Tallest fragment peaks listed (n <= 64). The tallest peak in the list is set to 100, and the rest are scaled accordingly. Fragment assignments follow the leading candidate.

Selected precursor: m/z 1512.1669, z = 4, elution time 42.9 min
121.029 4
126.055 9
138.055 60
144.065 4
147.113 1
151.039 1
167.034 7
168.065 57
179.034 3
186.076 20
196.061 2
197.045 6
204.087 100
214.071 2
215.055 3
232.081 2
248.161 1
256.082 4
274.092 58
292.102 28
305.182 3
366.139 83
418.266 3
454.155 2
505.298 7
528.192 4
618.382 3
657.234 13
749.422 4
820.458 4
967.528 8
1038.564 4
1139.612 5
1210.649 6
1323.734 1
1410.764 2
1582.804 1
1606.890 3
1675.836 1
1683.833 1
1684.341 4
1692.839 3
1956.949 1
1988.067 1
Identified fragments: nothing assigned
Suggested sequence: unidentified

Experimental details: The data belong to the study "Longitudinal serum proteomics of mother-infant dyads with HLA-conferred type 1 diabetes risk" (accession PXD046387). Sample: Homo sapiens. Recorded for this sample: material: serum; clinical group: HLA-conferred type 1 diabetes risk; time: time of delivery. Digestion enzyme: trypsin. The instrument in this experiment was Q Exactive HF; ions were fragmented by HCD.